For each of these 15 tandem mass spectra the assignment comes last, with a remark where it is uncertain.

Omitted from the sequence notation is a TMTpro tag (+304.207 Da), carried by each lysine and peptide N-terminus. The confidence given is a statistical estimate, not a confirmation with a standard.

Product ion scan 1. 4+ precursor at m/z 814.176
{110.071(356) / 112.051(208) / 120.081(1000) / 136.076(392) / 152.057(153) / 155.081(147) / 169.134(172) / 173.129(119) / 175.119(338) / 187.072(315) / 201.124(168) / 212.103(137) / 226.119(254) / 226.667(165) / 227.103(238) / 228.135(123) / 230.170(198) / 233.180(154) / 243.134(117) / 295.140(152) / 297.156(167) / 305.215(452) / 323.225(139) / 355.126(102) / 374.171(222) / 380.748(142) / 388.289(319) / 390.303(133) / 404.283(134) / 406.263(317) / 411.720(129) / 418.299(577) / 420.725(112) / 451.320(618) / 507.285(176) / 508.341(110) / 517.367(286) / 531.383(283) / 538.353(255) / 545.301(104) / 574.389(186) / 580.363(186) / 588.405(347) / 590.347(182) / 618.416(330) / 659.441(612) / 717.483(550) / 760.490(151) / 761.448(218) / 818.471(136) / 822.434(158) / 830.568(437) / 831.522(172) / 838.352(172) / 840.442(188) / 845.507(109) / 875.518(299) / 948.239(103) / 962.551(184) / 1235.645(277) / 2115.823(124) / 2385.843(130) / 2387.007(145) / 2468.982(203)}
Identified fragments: none made
Proposed peptide: no peptide assigned
Observed mass: 3252.675 Da

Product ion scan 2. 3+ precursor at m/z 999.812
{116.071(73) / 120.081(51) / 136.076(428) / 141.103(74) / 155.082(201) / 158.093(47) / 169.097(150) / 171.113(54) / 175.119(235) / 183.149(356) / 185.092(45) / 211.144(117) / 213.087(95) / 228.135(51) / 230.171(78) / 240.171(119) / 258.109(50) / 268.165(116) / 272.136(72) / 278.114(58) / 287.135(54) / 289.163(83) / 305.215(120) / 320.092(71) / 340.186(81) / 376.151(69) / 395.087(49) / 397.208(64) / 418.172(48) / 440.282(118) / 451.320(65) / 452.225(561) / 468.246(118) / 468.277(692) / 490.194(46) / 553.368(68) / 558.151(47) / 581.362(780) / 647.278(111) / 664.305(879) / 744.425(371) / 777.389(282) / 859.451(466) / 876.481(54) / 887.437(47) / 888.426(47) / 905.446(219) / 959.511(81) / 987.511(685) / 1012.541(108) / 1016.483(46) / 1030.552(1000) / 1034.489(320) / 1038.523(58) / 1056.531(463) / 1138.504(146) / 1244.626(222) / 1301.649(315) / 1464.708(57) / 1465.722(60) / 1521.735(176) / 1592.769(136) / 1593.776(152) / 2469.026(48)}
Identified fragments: none made
Proposed peptide: unidentified
Observed mass: 2996.414 Da

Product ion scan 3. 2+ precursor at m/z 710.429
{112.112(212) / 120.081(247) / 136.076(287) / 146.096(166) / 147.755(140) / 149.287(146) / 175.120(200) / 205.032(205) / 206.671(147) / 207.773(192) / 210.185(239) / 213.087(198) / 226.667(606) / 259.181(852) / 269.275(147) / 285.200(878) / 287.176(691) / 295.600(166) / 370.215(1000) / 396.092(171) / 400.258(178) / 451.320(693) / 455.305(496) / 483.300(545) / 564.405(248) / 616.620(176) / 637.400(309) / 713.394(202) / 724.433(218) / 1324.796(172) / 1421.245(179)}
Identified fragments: none made
Proposed peptide: no confident match
Observed mass: 1418.843 Da

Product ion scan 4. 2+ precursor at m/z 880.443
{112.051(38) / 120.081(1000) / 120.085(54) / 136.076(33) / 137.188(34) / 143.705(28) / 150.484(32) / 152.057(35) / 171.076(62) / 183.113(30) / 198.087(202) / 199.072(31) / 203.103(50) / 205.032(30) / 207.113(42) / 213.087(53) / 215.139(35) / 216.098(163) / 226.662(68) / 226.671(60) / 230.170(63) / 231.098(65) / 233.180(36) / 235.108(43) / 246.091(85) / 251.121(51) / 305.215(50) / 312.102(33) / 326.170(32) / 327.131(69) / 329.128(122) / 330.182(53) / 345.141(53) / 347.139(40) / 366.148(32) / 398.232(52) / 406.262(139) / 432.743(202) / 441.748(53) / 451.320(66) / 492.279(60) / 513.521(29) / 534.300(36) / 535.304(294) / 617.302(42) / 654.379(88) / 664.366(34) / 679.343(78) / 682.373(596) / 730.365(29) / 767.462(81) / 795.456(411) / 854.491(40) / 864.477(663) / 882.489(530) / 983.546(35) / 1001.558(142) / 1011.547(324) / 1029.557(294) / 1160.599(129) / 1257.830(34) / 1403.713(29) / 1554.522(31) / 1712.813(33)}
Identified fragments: none made
Proposed peptide: unknown
Observed mass: 1758.871 Da

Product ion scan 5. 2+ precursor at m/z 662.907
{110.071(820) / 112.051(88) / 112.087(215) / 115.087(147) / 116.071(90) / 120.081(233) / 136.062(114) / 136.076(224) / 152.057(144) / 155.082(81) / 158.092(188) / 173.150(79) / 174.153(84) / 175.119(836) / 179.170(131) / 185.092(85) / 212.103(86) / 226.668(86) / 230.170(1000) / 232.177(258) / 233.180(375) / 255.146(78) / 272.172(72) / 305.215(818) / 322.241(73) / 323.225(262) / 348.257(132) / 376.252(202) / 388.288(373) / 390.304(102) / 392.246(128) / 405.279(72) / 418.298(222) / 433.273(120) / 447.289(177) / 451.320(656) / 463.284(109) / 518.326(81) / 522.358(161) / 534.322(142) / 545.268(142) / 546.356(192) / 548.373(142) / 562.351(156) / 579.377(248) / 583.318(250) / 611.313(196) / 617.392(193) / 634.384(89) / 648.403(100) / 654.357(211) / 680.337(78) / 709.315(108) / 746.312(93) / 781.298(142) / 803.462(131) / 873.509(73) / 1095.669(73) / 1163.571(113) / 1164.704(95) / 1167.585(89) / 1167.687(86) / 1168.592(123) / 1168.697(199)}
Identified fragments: 451.320 -> y_1 +K | 522.358 -> y_2 +A | 376.252 -> b_1 +A | 447.289 -> b_2 +A | 546.356 -> b_3 +V | 617.392 -> b_4 +A | 803.462 -> b_6 +AD | 348.257 -> a_1 | 305.215 -> tag ion
Proposed peptide: AAVAADAK - 70%
Observed mass: 1323.799 Da

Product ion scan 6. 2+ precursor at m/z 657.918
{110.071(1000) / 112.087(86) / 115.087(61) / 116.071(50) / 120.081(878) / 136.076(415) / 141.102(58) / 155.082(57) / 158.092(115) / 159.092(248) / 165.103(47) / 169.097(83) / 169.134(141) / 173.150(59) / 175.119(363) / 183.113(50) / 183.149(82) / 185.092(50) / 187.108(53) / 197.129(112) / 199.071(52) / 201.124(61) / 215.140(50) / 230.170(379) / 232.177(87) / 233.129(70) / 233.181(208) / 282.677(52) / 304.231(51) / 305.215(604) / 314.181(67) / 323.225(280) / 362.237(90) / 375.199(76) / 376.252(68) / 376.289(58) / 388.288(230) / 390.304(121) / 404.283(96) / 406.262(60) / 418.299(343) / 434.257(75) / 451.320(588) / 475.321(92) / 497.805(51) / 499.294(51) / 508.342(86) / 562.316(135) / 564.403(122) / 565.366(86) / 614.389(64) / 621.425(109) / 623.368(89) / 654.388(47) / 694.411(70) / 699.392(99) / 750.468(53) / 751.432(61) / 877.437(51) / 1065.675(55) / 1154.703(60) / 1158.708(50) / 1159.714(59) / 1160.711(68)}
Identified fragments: none made
Proposed peptide: none found
Observed mass: 1313.821 Da

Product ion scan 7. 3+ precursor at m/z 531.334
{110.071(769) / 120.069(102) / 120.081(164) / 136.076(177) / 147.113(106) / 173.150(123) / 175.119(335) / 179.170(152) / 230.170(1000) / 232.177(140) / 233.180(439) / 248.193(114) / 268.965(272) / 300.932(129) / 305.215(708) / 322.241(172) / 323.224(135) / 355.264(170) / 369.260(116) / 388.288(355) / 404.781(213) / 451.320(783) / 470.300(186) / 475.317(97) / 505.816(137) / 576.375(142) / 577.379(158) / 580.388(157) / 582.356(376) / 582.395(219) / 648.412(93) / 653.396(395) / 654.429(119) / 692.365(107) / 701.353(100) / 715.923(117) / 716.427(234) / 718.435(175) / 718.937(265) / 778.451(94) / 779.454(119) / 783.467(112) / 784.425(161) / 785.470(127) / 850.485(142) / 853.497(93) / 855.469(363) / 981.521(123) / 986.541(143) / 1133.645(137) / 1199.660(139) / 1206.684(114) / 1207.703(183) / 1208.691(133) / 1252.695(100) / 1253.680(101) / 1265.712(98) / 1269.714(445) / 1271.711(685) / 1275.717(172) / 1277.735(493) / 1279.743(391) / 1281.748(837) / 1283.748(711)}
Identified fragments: none made
Proposed peptide: unassigned
Observed mass: 1590.980 Da

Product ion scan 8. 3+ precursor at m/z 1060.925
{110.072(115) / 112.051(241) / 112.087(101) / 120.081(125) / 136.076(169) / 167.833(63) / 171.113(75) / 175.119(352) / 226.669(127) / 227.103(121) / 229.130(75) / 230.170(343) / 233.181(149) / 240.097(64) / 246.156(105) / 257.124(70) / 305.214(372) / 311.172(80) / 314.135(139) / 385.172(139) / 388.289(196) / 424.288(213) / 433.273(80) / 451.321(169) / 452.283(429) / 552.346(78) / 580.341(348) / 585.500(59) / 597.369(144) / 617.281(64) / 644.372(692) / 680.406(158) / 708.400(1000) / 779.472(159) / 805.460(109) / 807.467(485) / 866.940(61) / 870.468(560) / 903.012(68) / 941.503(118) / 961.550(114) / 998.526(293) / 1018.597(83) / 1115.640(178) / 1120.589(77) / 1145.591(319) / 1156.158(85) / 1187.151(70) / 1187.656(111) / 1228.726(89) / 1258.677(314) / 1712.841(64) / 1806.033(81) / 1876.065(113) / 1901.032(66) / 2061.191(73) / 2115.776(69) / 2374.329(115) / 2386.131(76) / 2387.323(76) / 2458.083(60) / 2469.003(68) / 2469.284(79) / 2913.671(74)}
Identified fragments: none made
Proposed peptide: no confident match
Observed mass: 3179.753 Da

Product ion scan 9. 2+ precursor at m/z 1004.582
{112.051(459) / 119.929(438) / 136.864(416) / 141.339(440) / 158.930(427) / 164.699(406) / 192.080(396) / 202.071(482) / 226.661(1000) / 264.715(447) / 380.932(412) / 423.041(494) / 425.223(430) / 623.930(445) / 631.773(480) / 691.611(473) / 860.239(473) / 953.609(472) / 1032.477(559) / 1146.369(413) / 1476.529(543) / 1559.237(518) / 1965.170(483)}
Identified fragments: none made
Proposed peptide: no peptide assigned
Observed mass: 2007.149 Da

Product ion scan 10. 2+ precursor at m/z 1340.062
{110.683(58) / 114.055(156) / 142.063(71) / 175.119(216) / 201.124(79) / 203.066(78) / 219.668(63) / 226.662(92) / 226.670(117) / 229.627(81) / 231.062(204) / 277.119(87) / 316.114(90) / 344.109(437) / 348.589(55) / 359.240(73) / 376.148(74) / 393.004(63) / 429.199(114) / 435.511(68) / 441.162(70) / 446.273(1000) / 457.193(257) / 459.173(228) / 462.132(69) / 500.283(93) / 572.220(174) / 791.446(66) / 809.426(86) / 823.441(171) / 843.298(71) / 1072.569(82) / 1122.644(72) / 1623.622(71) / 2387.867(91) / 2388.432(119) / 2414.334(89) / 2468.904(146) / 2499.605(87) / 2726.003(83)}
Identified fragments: none made
Proposed peptide: unassigned
Observed mass: 2678.109 Da

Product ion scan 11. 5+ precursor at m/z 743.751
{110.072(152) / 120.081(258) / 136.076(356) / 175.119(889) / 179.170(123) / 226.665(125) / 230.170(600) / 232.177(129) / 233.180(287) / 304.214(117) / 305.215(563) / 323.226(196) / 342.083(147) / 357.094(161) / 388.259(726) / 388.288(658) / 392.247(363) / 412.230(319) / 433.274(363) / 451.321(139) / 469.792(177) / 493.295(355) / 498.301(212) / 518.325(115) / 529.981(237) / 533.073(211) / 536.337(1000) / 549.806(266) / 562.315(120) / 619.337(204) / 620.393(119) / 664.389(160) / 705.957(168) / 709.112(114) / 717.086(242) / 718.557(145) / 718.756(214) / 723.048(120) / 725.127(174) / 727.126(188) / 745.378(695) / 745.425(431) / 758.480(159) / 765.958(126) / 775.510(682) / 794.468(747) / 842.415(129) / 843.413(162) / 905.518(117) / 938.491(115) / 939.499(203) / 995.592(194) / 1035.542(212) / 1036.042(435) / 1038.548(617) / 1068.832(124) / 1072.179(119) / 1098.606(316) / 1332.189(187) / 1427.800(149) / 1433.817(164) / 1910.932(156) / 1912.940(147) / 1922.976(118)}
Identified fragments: none made
Proposed peptide: none found
Observed mass: 3713.719 Da

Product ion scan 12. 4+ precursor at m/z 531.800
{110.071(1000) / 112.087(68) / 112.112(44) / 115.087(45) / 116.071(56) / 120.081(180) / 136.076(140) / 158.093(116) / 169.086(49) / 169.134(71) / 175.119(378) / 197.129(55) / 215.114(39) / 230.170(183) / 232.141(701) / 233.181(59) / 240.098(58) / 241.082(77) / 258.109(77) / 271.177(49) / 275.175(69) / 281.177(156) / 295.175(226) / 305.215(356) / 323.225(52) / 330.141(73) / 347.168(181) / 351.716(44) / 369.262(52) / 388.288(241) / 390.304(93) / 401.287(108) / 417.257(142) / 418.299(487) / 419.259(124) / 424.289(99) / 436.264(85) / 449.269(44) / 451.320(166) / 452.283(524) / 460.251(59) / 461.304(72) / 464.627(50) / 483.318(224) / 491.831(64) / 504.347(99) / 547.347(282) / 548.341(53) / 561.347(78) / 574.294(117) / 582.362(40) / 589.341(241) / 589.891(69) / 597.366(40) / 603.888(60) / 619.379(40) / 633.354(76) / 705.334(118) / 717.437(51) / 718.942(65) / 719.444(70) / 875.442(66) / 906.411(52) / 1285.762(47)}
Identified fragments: 175.119 -> y_1 +R | 232.141 -> y_2 +G | 589.341 -> y_5 +LPF | 295.175 -> y_5(2+) | 452.283 -> b_1 +F | 633.354 -> b_8(2+) | 158.093 -> y_1-17 | 215.114 -> y_2-17 | 424.289 -> a_1 | 112.087 -> R-17 immonium | 120.081 -> F immonium | 305.215 -> tag ion
Proposed peptide: FNLMLGERNRLPFGR - 40%
Observed mass: 2123.171 Da

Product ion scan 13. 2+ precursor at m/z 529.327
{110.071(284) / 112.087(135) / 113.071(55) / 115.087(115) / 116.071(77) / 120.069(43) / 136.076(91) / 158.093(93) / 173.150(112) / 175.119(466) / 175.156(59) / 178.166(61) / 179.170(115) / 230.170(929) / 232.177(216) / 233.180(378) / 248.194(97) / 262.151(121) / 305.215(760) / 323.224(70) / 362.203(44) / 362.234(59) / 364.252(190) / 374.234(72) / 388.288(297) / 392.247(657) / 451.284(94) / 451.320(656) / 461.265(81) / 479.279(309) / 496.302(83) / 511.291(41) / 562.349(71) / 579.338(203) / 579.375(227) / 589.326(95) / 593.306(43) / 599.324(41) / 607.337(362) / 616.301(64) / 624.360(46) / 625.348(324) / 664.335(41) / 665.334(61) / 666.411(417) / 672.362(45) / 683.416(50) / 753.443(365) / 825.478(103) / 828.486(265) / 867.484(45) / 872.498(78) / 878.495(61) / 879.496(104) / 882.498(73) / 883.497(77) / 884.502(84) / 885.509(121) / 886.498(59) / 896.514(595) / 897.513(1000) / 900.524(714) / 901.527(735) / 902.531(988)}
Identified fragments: none made
Proposed peptide: none found
Observed mass: 1056.639 Da

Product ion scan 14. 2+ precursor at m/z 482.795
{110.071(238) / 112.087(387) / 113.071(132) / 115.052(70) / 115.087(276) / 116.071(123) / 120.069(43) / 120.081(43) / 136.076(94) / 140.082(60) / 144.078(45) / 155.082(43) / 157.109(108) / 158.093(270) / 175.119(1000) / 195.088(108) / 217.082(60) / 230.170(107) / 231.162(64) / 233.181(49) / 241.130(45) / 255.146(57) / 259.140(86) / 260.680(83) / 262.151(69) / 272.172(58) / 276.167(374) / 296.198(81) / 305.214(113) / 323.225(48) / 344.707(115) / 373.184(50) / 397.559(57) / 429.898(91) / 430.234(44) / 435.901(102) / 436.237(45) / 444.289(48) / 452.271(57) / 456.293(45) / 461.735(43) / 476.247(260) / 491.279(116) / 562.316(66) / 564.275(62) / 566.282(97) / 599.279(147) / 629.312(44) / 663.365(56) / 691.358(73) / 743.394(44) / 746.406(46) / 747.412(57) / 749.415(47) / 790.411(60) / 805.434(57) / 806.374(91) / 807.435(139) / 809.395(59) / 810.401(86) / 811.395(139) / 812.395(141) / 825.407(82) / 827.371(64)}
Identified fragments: none made
Proposed peptide: no peptide assigned
Observed mass: 963.575 Da

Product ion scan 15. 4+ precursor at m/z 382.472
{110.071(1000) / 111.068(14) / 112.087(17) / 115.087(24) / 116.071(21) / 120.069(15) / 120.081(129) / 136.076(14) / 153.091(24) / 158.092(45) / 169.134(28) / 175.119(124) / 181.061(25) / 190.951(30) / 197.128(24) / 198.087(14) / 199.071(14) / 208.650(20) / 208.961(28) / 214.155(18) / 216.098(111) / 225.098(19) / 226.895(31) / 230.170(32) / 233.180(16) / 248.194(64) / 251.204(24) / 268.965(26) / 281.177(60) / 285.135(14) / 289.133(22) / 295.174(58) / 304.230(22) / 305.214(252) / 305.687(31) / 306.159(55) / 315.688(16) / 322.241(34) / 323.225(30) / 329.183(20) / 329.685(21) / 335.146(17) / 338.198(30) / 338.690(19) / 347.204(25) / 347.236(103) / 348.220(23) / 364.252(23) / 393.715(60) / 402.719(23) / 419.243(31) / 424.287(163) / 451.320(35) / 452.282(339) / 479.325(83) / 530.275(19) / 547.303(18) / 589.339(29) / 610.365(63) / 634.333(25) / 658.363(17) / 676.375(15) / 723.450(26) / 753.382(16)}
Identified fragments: none made
Proposed peptide: unassigned
Observed mass: 1525.859 Da

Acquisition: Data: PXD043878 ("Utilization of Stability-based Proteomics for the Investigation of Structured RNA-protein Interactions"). The sample analysed here came from Homo sapiens. The protease used was trypsin. Which instrument and fragmentation? Orbitrap Exploris 480 and HCD.